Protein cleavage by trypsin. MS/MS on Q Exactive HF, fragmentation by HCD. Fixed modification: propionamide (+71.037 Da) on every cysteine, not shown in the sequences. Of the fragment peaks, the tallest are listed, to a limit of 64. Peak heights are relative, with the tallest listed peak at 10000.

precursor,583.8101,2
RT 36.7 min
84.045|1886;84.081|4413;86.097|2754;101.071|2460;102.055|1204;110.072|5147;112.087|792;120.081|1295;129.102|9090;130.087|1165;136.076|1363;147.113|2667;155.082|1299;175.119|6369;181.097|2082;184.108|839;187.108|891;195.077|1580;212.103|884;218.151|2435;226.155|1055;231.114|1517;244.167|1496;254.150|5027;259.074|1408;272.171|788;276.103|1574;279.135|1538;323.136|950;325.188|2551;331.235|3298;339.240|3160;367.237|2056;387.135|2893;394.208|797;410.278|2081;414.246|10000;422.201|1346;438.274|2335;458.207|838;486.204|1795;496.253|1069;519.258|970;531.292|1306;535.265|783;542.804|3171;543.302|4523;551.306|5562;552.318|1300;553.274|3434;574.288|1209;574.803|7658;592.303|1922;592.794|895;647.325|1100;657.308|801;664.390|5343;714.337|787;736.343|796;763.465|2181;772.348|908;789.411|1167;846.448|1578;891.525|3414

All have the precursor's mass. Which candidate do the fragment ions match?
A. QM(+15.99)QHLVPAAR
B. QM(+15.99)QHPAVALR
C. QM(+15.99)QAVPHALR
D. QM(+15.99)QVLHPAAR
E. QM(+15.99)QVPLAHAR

Option D. Matches (b and y ions) = 5 for A, 4 for B, 4 for C, 7 for D and 5 for E.

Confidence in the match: 99%
Annotation:
414.246 y4
574.803 prec-H2O 2+
175.119 y1
551.306 y5
664.390 y6
110.072 immonium H
891.525 y8
387.135 b3-NH3
86.097 immonium L/I
101.071 a1
763.465 y7
84.045 immonium Q-NH3
486.204 b4-NH3
276.103 b2
259.074 b2-NH3
552.318 b5-CH4SO
212.103 b2-CH4SO
736.343 b6-NH3
112.087 immonium R-NH3